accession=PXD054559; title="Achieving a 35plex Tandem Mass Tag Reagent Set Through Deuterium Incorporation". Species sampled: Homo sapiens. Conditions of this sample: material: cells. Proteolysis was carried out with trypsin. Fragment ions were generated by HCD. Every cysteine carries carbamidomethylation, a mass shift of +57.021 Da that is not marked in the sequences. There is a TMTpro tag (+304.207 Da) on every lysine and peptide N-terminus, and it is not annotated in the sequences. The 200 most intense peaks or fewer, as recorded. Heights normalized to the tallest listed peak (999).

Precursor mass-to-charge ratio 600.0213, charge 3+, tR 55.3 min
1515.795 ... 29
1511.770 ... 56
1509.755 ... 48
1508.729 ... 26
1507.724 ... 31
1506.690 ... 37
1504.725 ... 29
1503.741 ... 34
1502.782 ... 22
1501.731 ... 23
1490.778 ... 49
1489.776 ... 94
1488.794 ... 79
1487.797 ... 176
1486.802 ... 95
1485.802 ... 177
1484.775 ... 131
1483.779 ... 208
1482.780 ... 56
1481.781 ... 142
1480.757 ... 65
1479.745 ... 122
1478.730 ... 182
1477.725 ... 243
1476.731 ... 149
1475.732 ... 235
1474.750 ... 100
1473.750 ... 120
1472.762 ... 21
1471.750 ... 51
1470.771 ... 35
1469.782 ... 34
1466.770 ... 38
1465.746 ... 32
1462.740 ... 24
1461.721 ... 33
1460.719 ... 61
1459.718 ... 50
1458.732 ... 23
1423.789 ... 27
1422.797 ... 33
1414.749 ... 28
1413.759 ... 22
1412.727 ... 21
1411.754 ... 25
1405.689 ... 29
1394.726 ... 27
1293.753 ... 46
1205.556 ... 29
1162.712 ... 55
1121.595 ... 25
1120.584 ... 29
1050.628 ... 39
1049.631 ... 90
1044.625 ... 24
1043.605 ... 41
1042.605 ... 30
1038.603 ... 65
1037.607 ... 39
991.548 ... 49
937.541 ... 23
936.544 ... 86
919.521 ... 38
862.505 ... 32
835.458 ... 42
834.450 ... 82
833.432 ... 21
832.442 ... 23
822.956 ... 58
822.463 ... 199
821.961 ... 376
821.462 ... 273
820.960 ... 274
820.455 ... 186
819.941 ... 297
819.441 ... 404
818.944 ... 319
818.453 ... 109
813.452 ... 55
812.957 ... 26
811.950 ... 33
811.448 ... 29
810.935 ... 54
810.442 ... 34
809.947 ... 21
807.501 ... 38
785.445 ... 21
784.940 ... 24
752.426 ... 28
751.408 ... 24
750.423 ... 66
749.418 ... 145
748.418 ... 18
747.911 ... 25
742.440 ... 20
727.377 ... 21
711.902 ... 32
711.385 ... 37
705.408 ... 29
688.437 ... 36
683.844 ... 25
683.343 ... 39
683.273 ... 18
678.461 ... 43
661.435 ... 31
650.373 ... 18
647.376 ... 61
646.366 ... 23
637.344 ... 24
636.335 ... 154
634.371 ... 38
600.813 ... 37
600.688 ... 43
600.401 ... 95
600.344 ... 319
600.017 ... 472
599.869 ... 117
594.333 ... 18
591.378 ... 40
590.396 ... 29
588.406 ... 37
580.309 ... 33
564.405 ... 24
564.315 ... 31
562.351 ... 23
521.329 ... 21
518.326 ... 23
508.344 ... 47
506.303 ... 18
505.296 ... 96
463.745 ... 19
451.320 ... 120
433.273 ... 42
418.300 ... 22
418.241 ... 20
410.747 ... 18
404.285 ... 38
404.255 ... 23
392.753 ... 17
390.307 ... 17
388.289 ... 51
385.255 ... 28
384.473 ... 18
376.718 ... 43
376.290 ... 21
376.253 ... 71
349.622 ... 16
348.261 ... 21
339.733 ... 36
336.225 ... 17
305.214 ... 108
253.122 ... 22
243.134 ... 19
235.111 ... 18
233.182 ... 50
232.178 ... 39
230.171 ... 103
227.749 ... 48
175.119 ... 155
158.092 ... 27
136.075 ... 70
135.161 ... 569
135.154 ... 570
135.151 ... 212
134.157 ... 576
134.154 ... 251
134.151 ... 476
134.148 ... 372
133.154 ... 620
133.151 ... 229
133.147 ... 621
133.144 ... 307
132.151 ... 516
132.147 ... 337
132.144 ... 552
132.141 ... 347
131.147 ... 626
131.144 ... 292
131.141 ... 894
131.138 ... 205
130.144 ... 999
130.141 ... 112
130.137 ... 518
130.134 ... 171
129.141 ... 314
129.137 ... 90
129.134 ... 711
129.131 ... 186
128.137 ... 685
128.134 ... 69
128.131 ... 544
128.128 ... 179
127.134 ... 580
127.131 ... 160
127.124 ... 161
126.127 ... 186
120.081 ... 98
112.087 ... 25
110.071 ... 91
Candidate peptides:
1) AEMLLEEAKR (90%)
Modifications: only the fixed ones
Species: Homo sapiens
Measured neutral mass: 1797.042 Da
Fragment annotation:
- Imm-R-NH3, 112.087
- tag reporter, 126.127
- tag reporter, 127.124
- tag reporter, 127.131
- tag reporter, 127.134
- tag reporter, 128.128
- tag reporter, 128.131
- tag reporter, 128.134
- tag reporter, 128.137
- tag reporter, 129.131
- tag reporter, 129.134
- tag reporter, 129.137
- tag reporter, 129.141
- tag reporter, 130.134
- tag reporter, 130.137
- tag reporter, 130.141
- tag reporter, 130.144
- tag reporter, 131.138
- tag reporter, 131.141
- tag reporter, 131.144
- tag reporter, 131.147
- tag reporter, 132.141
- tag reporter, 132.144
- tag reporter, 132.147
- tag reporter, 132.151
- tag reporter, 133.144
- tag reporter, 133.147
- tag reporter, 133.151
- tag reporter, 133.154
- tag reporter, 134.148
- tag reporter, 134.151
- tag reporter, 134.154
- tag reporter, 134.157
- tag reporter, 135.151
- tag reporter, 135.154
- tag reporter, 135.161
- y1-NH3, 158.092
- y1, 175.119
- whole tag, 305.214
- y3²⁺, 339.733
- a1, 348.261
- b1, 376.253
- y4²⁺, 404.255
- b2, 505.296
- b2 isotope, 506.303
- y2-NH3, 590.396
- prec³⁺, 600.017
- b3, 636.335
- b3 isotope, 637.344
- y8²⁺, 647.376
- y3-NH3, 661.435
- y3, 678.461
- y9²⁺, 711.902
- b4, 749.418
- b4 isotope, 750.423
- y4, 807.501
- b5, 862.505
- y5-NH3, 919.521
- y5, 936.544
- y5 isotope, 937.541
- b6, 991.548
- y6, 1049.631
- y6 isotope, 1050.628
- b7, 1120.584
- b7 isotope, 1121.595
- y7, 1162.712
- y8, 1293.753
- y9, 1422.797
- y9 isotope, 1423.789